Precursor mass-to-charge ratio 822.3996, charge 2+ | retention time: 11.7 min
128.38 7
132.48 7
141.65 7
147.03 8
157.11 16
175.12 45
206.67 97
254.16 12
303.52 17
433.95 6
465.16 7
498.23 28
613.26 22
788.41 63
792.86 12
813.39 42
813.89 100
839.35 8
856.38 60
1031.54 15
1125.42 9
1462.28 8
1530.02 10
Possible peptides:
1) RPEDDKDHYANKR 90%
Mods: none
Formula: C68H106N24O24
Precursor error: +2.1 ppm
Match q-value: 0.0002
Protein's organism: Pyrococcus furiosus
Order not fixed by the main ion series: R1-P2, E3-D4, K6-D7, H8-K12
Explained peaks: [(175.12, "y(1)"), (788.41, "y(6)"), (1031.54, "y(8)"), (254.16, "b(2)"), (498.23, "b(4)"), (613.26, "b(5)"), (856.38, "b(7)"), (157.11, "y(1)-H2O"), (839.35, "b(7)-NH3"), (813.39, "p-H2O²⁺"), (813.89, "p-NH3²⁺")]

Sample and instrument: Species: Pyrococcus furiosus. Sample details: material: His-tag affinity eluate from cell lysate; genotype: His-tagged rpoD (RNA polymerase subunit D); treatment: pulldown bait: His-tagged RNA polymerase; time: 12 hours growth; medium: half-strength SME with yeast extract, peptone, pyruvate; setting: 95 °C, anaerobic. Protein digestion was performed with trypsin. Mass spectrometer used: Q Exactive HF.